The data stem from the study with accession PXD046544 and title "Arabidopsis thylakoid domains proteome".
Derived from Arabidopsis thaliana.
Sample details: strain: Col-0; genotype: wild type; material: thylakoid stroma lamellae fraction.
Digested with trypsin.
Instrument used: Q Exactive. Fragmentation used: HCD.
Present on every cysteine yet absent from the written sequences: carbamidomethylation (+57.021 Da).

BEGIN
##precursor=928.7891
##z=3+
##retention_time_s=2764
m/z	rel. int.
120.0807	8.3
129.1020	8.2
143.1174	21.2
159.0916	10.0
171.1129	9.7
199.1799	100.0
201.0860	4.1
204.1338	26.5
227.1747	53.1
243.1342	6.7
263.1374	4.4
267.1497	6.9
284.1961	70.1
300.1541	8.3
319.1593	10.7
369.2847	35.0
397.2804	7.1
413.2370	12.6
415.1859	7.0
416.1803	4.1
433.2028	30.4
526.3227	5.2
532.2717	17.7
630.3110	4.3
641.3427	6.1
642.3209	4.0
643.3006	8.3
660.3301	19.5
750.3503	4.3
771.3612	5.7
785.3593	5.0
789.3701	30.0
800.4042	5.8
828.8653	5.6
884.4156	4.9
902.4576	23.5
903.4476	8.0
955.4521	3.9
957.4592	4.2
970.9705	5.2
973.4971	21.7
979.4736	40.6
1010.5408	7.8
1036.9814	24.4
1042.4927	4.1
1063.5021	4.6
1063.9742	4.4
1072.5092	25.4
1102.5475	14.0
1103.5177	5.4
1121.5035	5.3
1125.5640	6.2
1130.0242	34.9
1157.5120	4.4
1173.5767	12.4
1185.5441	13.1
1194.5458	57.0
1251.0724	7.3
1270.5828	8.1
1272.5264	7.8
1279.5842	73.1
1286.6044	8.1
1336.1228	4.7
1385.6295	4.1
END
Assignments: 199.1799 -> a(2), 1279.5842 -> y(24)^2, 284.1961 -> b(3), 1194.5458 -> y(22)^2, 227.1747 -> b(2), 979.4736 -> y(18)^2, 369.2847 -> a(4), 1130.0242 -> y(21)^2, 433.2028 -> y(4), 789.3701 -> y(7), 204.1338 -> y(2), 1072.5092 -> y(20)^2, 1036.9814 -> y(19)^2, 902.4576 -> y(8), 973.4971 -> y(9), 143.1174 -> internal LG-CO, 660.3301 -> y(6), 532.2717 -> y(5), 1102.5475 -> y(10), 1185.5441 -> y(22)-H2O^2, 413.2370 -> internal LGIE, 1173.5767 -> y(11), 319.1593 -> y(3), 171.1129 -> internal LG, 300.1541 -> internal GIE, 643.3006 -> y(6)-NH3, 129.1020 -> y(1)-H2O, 1270.5828 -> y(24)-H2O^2, 1251.0724 -> y(23)^2, 397.2804 -> b(4), 415.1859 -> y(4)-H2O, 243.1342 -> internal IE, 641.3427 -> b(6), 771.3612 -> y(7)-H2O, 1121.5035 -> y(21)-NH3^2, 526.3227 -> b(5), 970.9705 -> y(18)-NH3^2, 1336.1228 -> y(25)^2, 1063.5021 -> y(20)-H2O^2, 1063.9742 -> y(20)-NH3^2, 750.3503 -> y(14)-NH3^2, 416.1803 -> y(4)-NH3, 201.0860 -> internal AE, 642.3209 -> y(6)-H2O
Assignment: LLGIEDADTPSRDDLAEALEQVNDGK
Confidence: near certain
Mods: none | Precursor mass error: -0.2 ppm | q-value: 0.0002 | Neutral mass: 2783.345 Da